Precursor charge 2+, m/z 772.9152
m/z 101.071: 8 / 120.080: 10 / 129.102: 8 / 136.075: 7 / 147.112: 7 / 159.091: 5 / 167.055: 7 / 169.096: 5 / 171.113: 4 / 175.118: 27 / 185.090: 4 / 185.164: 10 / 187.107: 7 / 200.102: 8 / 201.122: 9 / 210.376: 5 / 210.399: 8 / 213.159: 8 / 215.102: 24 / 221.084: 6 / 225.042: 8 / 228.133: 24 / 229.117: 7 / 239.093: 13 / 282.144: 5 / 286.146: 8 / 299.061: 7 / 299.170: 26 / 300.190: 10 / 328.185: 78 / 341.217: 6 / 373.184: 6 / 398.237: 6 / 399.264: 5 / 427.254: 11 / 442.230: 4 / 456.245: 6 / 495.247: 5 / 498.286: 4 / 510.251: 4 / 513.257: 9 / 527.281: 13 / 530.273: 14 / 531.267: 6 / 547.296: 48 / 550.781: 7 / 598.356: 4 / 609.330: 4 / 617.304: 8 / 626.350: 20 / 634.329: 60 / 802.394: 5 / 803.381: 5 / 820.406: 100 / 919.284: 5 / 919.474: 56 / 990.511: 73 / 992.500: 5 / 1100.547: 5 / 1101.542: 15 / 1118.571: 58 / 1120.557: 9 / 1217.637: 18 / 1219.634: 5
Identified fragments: 175.118 [y1 +R]; 547.296 [y4 +PFQ]; 634.329 [y5 +S]; 820.406 [y6 +W]; 919.474 [y7 +V]; 990.511 [y8 +A]; 1118.571 [y9 +Q]; 1217.637 [y10 +V]; 215.102 [b2 +VD]; 328.185 [b3 +I]; 427.254 [b4 +V]; 626.350 [b6 +QA]; 286.146 [y2-NH3]; 530.273 [y4-NH3]; 617.304 [y5-NH3]; 802.394 [y6-H2O]; 803.381 [y6-NH3]; 1101.542 [y9-NH3]; 550.781 [y9-H2O²⁺]; 187.107 [a2]; 300.190 [a3]; 598.356 [a6]; 171.113 [int AV]; 185.090 [int SP]; 185.164 [int IV-CO]; 200.102 [int QA]; 201.122 [int DI-CO]; 213.159 [int IV]; 228.133 [int VQ]; 229.117 [int DI]; 299.170 [int VQA]; 341.217 [int IVQ]; 373.184 [int VWS]; 398.237 [int VQAV]; 456.245 [int DIVQ]; 101.071 [imm(Q)]; 120.080 [imm(F)]; 159.091 [imm(W)]
Interpretation: VDIVQAVWSPFQR - 99%
Error: +0.7 ppm | Protein match: Vitamin K-dependent gamma-carboxylase (Ggcx, Q9QYC7) | Protein's organism: Mus musculus

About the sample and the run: Taxon: Mus musculus. Enzyme used for proteolysis: trypsin. Note that the instrument was Q Exactive HF.